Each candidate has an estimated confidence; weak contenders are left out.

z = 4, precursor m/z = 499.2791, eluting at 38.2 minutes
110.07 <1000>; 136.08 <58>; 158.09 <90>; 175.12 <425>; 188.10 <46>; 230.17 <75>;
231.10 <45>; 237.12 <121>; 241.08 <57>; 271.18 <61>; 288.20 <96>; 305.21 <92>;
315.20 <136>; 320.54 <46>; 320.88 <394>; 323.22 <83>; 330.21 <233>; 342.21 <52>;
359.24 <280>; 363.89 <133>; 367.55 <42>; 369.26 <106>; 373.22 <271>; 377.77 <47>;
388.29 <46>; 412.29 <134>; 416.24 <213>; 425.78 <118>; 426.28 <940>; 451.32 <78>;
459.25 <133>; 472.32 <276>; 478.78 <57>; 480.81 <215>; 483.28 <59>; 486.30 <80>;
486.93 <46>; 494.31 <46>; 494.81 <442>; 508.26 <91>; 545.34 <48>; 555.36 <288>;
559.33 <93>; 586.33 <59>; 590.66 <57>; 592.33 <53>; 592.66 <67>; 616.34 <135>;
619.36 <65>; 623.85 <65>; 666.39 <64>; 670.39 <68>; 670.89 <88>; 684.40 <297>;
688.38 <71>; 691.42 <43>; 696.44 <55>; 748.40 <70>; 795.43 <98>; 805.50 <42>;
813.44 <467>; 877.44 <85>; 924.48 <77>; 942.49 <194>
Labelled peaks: [(175.12, "y1 +R"), (288.20, "y2 +L"), (359.24, "y3 +A"), (472.32, "y4 +L"), (619.36, "y5 +M[Oxidation]"), (748.40, "y6 +E"), (877.44, "y7 +E"), (369.26, "b1 2+ +[TMTpro]-K[TMTpro]"), (426.28, "b2 2+ +N"), (494.81, "b3 2+ +H"), (330.21, "b3 3+"), (559.33, "b4 2+ +E"), (373.22, "b4 3+"), (623.85, "b5 2+ +E"), (416.24, "b5 3+"), (688.38, "b6 2+ +E"), (459.25, "b6 3+"), (508.26, "b7 3+ +M[Oxidation]"), (158.09, "y1-NH3"), (271.18, "y2-NH3"), (342.21, "y3-NH3"), (555.36, "y5-CH4SO"), (684.40, "y6-CH4SO"), (813.44, "y7-CH4SO"), (942.49, "y8-CH4SO"), (486.30, "b3-NH3 2+"), (483.28, "precursor-CH4SO 4+"), (110.07, "immonium H"), (305.21, "intact tag")]
Rank 1: [TMTpro]-K[TMTpro]NHEEEM[Oxidation]LALR
Confidence: 99%
Calculated monoisotopic mass: 1993.0912 Da
Error: -2.0 ppm
Backbone bonds with an ion: 10 of 10

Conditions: Sample source (organism): Homo sapiens. The protein sample was treated with trypsin for digestion. Fragmentation: HCD; instrument: Orbitrap Exploris 480.